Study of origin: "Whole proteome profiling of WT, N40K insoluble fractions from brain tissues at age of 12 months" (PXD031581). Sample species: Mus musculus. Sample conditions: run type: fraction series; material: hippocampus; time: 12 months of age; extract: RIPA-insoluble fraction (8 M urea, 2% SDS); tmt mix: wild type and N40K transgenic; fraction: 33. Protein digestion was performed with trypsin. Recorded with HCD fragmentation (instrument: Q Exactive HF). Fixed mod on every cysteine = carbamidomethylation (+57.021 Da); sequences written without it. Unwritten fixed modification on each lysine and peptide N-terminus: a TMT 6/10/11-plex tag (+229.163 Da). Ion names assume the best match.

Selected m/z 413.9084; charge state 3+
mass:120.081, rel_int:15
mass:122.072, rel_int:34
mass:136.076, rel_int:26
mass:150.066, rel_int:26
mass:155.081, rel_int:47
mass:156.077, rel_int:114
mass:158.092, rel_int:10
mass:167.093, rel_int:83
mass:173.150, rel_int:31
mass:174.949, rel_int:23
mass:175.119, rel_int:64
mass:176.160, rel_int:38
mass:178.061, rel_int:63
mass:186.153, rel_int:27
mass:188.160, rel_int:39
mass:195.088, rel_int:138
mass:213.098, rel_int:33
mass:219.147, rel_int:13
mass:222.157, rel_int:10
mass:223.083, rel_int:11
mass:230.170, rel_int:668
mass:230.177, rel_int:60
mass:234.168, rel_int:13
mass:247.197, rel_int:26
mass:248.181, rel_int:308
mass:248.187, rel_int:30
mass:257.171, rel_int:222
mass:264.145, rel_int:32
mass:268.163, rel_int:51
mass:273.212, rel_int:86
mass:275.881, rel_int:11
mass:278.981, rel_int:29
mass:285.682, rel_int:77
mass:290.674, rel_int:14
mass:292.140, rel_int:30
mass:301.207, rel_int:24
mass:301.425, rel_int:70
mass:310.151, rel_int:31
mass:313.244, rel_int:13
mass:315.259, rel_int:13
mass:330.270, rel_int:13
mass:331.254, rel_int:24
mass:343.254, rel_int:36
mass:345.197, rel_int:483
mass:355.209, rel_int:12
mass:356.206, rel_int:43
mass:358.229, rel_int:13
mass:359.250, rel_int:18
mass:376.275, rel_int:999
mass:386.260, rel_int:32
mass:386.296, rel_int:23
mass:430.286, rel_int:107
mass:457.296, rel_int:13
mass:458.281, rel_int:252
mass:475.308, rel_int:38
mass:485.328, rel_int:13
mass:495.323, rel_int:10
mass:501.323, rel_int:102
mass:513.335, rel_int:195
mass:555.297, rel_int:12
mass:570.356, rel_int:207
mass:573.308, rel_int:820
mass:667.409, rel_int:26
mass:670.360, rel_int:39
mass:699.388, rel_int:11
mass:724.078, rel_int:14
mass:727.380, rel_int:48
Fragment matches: y1 = 376.275 | b3 = 573.308 | cleaved tag = 230.170 | b1 = 345.197 | b2 = 458.281 | y2(2+) = 257.171 | y3 = 570.356 | y2 = 513.335 | internal GH = 195.088 | a2 = 430.286 | internal GH-CO = 167.093 | y3(2+) = 285.682 | b5 = 727.380 | internal PG = 155.081 | b4 = 670.360 | internal PGH = 292.140 | y4 = 667.409 | y1-NH3 = 359.250 | b3-H2O = 555.297 | a5 = 699.388 | y2-H2O = 495.323
Top hit: DLDPGHK
Reliability: very high
Modified residues: only the fixed ones
Matched intensity: 72%
Bonds covered: 6 of 6
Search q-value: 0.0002
Neutral mass: 1238.703 Da
Order not shown by the fragments: none